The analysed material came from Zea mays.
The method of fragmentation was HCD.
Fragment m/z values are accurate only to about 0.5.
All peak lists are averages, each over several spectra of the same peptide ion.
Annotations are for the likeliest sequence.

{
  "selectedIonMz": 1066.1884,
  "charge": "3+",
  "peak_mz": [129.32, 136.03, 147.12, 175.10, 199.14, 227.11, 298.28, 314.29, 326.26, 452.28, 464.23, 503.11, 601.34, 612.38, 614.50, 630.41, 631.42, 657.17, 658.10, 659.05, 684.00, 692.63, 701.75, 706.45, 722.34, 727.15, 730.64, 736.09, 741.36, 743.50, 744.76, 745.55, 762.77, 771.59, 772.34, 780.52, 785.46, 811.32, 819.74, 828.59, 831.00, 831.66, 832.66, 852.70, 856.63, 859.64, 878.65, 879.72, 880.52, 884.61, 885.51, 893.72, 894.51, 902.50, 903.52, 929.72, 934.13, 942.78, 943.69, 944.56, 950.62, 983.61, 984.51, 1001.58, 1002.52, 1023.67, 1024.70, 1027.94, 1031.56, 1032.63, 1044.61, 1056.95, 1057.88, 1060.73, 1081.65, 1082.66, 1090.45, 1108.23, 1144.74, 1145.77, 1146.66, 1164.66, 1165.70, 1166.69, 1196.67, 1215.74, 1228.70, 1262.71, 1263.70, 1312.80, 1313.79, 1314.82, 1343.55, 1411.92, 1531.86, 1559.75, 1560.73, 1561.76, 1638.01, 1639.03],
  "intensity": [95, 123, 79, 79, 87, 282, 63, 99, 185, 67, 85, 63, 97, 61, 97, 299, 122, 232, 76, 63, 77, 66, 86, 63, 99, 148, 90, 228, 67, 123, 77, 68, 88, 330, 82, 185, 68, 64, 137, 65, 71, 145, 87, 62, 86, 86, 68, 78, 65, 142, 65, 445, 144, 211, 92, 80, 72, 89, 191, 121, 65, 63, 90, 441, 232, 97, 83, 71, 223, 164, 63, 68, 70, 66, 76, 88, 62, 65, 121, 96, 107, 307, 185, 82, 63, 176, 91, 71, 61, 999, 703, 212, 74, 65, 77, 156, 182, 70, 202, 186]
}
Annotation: y1 = 175.10 | y5 = 601.34 | y7 = 831.66 | y8 = 944.56 | y9 = 1031.56 | y10 = 1144.74 | y11 = 1215.74 | y12 = 1312.80 | y12++ = 657.17 | y13 = 1411.92 | y13++ = 706.45 | y15 = 1638.01 | y15++ = 819.74 | b7 = 902.50 | b8 = 1001.58 | b10++ = 614.50 | b14 = 1559.75 | b14++ = 780.52 | b16++ = 893.72 | y23-H2O++ = 1196.67 | b2-NH3 = 199.14 | b8-H2O = 983.61 | b8-NH3 = 984.51 | b9-NH3 = 1081.65 | b16-H2O++ = 884.61 | Imm-Y = 136.03 | y7 isotope = 832.66 | b7 isotope = 903.52 | b8 isotope = 1002.52 | y9 isotope = 1032.63 | y10 isotope = 1145.77 | y12 isotope = 1313.79 | b14 isotope = 1560.73 | y15 isotope = 1639.03
Best candidate: NTDYRHDVPESSSAPEVPALSLTEIQNAR [99%]
Explained intensity: 49%
Backbone bonds with an ion: 13 of 28
Residues the ladder does not order: N1-D7, P9-E10, S11-A14, P15-E16, T23-E24, I25-A28